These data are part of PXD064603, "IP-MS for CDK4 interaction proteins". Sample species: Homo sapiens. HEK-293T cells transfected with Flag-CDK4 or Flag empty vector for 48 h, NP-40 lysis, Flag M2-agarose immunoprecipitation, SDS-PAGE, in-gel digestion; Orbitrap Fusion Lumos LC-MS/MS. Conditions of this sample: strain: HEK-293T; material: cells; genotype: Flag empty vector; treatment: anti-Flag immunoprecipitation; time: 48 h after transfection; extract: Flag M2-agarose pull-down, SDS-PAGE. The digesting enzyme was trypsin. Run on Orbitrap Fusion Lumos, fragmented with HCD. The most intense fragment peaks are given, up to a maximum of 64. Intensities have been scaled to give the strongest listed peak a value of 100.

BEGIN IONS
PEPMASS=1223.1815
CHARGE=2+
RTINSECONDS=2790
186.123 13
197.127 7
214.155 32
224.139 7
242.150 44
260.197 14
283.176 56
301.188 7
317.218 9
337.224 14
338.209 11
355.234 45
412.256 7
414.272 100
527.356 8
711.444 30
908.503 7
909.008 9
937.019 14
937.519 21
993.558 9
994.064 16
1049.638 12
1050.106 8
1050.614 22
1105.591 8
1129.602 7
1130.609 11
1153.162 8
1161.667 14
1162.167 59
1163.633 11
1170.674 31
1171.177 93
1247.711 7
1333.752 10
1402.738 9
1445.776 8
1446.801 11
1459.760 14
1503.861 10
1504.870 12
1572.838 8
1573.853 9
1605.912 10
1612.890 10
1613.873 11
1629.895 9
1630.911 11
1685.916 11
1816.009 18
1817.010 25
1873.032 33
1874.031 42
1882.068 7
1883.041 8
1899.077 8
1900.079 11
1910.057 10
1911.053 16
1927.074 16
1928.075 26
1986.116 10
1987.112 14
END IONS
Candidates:
- QILLGPNTGLSGGM[Carbamidomethyl]PGALPSLPGKI (confidence 0.35)
Assigned peaks: 260.197 (y2), 317.218 (y3), 414.272 (y4), 527.356 (y5), 711.444 (y7), 1049.638 (y11), 242.150 (b2), 355.234 (b3), 224.139 (b2-H2O), 337.224 (b3-H2O), 338.209 (b3-NH3), 214.155 (a2), 283.176 (int(PGK))